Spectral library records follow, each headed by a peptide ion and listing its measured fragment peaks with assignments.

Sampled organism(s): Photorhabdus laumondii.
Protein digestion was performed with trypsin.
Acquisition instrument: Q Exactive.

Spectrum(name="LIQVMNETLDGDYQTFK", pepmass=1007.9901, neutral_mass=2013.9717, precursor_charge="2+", MZ=[147.113,183.113,199.181,200.140,215.139,218.150,227.176,228.134,242.150,244.093,294.181,329.182,341.219,347.193,355.234,359.175,369.212,395.229,426.307,454.302,472.259,500.252,506.264,517.298,523.287,576.784,577.284,585.235,585.343,615.273,686.355,689.345,801.377,828.435,858.400,885.907,886.405,900.441,950.517,955.409,956.407,973.427,999.018,999.514,1086.511,1112.596,1113.594,1187.560,1198.704,1227.645,1298.578,1316.603,1326.715,1395.670,1400.785,1413.623,1430.646,1498.760,1544.667,1561.686,1626.921,1660.754,1668.863,1797.905], I=[15,7,37,21,6,13,26,22,10,5,10,5,10,6,100,9,5,18,7,35,6,5,4,7,10,9,11,6,7,9,24,6,7,5,39,7,9,5,8,5,6,78,5,17,29,5,9,39,6,6,6,17,5,5,5,7,35,8,7,35,7,17,5,7], assignment=["y1+","","a2+","internal-QV-CO","internal-TL","","b2+","internal-QV","internal-IQ","internal-NE","y2+","","internal-IQV","","b3+","internal-QVM","","y3+","a4+","b4+","internal-IQVM","","y4-NH3+","","y4+","","","","b5+","","y5+","","y6+","b7+","y7+","y15-H2O++","y15-NH3++","","","y8-H2O+","y8-NH3+","y8+","","","y9+","","","y10+","","","","y11+","","","","y12-NH3+","y12+","","y13-NH3+","y13+","","y14+","",""])
Certainty: confident

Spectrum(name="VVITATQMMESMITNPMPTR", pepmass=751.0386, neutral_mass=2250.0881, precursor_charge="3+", MZ=[171.149,175.119,187.144,193.097,197.129,199.144,212.104,215.140,216.098,230.114,240.098,258.109,261.090,297.120,301.160,312.228,315.130,330.112,336.120,341.156,353.219,356.193,361.153,373.220,395.268,413.276,432.189,460.181,466.303,484.313,498.340,504.260,533.238,558.184,567.350,575.210,601.314,684.420,688.294,695.411,698.330,713.423,715.356,797.504,816.403,826.454,844.462,910.589,929.489,975.471,993.410,1025.616,1060.527,1104.546,1130.542,1147.561,1173.566,1188.680,1191.569,1245.701,1259.582,1276.604,1407.645,1538.688], I=[37,12,3,4,4,43,5,7,6,8,16,8,4,13,10,7,4,4,8,5,5,9,3,33,3,5,10,6,5,5,44,6,3,6,5,26,100,65,10,5,3,9,38,37,74,4,14,24,32,6,4,34,10,5,4,17,11,7,4,43,4,12,9,5], assignment=["a2+","y1+","internal-IT-CO","","internal-IT-H2O","b2+","internal-NP","internal-IT","internal-TN","internal-TQ","","","internal-ME","","y5++","b3+","","","","","","y3-NH3+","internal-TQM","y3+","b4-H2O+","b4+","internal-ATQM","","b5-H2O+","b5+","","y4+","","","b6-H2O+","","y5+","","","b7-H2O+","y6-NH3+","b7+","y6+","","y7+","b8-H2O+","b8+","","y8+","","","","y9+","b10+","y10-NH3+","y10+","b11-H2O+","","b11+","","y11-NH3+","y11+","y12+","y13+"])
Certainty: confident

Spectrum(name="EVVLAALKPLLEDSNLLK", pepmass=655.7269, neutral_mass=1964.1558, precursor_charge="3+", MZ=[147.116,156.105,157.137,175.122,183.117,183.153,185.132,185.169,201.107,201.127,211.108,211.148,213.164,229.098,229.119,242.187,256.166,257.173,260.197,282.182,284.198,310.177,313.229,324.228,328.188,341.255,355.234,369.251,395.267,423.260,433.760,453.275,468.320,487.328,494.300,543.288,565.340,571.328,574.357,594.398,626.868,635.376,636.366,689.385,691.917,707.483,727.437,762.955,769.480,800.409,818.428,819.508,819.998,866.514,869.033,882.463,931.511,995.535,1044.596,1085.558,1100.666,1123.640,1141.649,1269.743], I=[7,3,6,3,15,5,11,16,4,59,12,7,11,3,52,17,23,3,7,6,7,16,3,4,21,8,9,7,4,11,9,3,4,3,6,4,3,11,19,3,3,16,3,20,4,4,11,30,4,4,15,16,15,10,13,4,12,3,5,7,6,6,100,7], assignment=["y1+","","internal-LA-CO","","","internal-PL-CO","internal-LA","internal-VL-CO","","","b2-H2O+","internal-PL","internal-VL","","b2+","y2-H2O+","internal-LAA","internal-LAA isotope","y2+","","internal-VLA","b3-H2O+","internal-ALK","internal-PLL","b3+","","internal-VLAA","internal-LAAL","","b4-H2O+","","internal-PLLE","","y4+","b5-H2O+","","b6-H2O+","y10++","y5+","","y11-NH3++","y11++","","y6+","y12++","","y13++","y14++","","","y7+","","","","y16++","","y8+","","y9+","","","y10-H2O+","y10+","y11+"])
Certainty: confident